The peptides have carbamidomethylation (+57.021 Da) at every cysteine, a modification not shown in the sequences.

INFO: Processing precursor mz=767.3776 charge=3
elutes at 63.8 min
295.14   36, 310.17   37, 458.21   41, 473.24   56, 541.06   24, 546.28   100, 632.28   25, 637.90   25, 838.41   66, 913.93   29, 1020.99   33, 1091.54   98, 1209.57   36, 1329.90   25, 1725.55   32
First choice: MKTICVFAGSNPGVNEEYKR (low, 60%)
Peak assignments:
295.14   36 (n/a), 310.17   37 (n/a), 458.21   41 (n/a), 473.24   56 (n/a), 541.06   24 (n/a), 546.28   100 (y(9)²⁺), 632.28   25 (n/a), 637.90   25 (n/a), 838.41   66 (y(6)), 913.93   29 (y(16)²⁺), 1020.99   33 (y(18)²⁺), 1091.54   98 (y(9)), 1209.57   36 (b(11)), 1329.90   25 (n/a), 1725.55   32 (n/a)

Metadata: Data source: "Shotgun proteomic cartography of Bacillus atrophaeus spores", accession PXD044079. The sample derives from Bacillus atrophaeus ATCC 9372. Experimental condition: strain: ATCC 9372; material: spores; extract: SDS-PAGE single band, trypsin digest. Enzymatic digestion was performed using trypsin. The mass spectrometer used for acquisition was Q Exactive HF.